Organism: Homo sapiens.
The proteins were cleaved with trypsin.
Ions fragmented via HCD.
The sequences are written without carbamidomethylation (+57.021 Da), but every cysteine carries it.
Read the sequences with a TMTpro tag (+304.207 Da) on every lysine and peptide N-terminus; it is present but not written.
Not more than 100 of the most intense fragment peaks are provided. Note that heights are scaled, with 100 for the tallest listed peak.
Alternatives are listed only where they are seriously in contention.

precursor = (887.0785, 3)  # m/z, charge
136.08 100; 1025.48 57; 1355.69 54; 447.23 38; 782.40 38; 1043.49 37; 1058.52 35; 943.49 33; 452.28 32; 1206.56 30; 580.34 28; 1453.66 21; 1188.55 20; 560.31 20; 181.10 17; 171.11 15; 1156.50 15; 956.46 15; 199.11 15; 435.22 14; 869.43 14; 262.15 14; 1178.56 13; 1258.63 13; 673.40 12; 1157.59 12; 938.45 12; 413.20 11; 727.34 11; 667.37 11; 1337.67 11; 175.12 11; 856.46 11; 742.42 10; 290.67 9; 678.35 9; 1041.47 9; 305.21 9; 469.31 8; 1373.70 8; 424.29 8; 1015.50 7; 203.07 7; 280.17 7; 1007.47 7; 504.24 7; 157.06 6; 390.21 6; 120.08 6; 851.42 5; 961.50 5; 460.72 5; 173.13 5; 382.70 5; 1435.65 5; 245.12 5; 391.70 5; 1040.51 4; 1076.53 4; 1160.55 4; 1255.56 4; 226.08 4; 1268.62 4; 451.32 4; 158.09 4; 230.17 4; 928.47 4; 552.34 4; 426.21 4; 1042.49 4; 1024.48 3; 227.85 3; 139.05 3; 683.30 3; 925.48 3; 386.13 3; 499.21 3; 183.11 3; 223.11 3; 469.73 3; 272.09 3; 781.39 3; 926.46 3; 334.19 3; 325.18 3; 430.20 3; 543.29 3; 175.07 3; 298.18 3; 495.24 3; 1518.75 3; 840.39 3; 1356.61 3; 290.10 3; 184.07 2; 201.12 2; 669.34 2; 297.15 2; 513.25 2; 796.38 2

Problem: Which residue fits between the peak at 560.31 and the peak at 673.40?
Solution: The interval measures 113.09 and matches leucine or isoleucine (L/I), residue mass 113.08.

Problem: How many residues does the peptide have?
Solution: 21 residues long.

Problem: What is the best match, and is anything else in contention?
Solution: FQSDSSSYPTVDSNS(+79.97)LLGQSR [0.99]

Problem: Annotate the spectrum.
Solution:
- 120.08: immonium F
- 136.08: immonium Y
- 157.06: internal SS-H2O
- 158.09: y(1)-NH3+
- 171.11: internal LG
- 173.13: internal TV-CO
- 175.07: internal SS
- 175.12: y(1)+
- 181.10: internal PT-H2O
- 183.11: internal TV-H2O
- 199.11: internal PT
- 201.12: internal TV
- 203.07: internal SD
- 245.12: y(2)-NH3+
- 262.15: y(2)+
- 272.09: internal SDS-H2O
- 280.17: internal PTV-H2O
- 290.10: internal SDS
- 298.18: internal PTV
- 305.21: intact tag
- 390.21: y(3)+
- 413.20: internal PTVD
- 424.29: a(1)+
- 430.20: y(4)-NH3+
- 447.23: y(4)+
- 452.28: b(1)+
- 543.29: y(5)-NH3+
- 552.34: a(2)+
- 560.31: y(5)+
- 580.34: b(2)+
- 667.37: b(3)+
- 673.40: y(6)+
- 678.35: y(13)-H3PO4++
- 727.34: y(13)++
- 742.42: y(7)-H3PO4+
- 782.40: b(4)+
- 840.39: y(7)+
- 851.42: b(5)-H2O+
- 856.46: y(8)-H3PO4+
- 869.43: b(5)+
- 928.47: a(6)+
- 938.45: b(6)-H2O+
- 943.49: y(9)-H3PO4+
- 956.46: b(6)+
- 1015.50: a(7)+
- 1025.48: b(7)-H2O+
- 1041.47: y(9)+
- 1043.49: b(7)+
- 1058.52: y(10)-H3PO4+
- 1156.50: y(10)+
- 1157.59: y(11)-H3PO4+
- 1178.56: a(8)+
- 1188.55: b(8)-H2O+
- 1206.56: b(8)+
- 1255.56: y(11)+
- 1258.63: y(12)-H3PO4+
- 1355.69: y(13)-H3PO4+
- 1356.61: y(12)+
- 1435.65: y(13)-H2O+
- 1453.66: y(13)+
- 1518.75: y(14)-H3PO4+

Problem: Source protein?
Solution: Serine/arginine repetitive matrix protein 2 (SRRM2, Q9UQ35), residues 1138 to 1158.

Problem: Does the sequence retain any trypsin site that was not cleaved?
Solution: Missed sites: 0.

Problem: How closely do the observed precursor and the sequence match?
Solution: Computed m/z 887.0784, giving +0.1 ppm error.

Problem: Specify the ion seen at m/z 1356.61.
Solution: The peak at m/z 1356.61 is y(12)+: the last 12 residues (TVDSNSLLGQSR), charge 1+.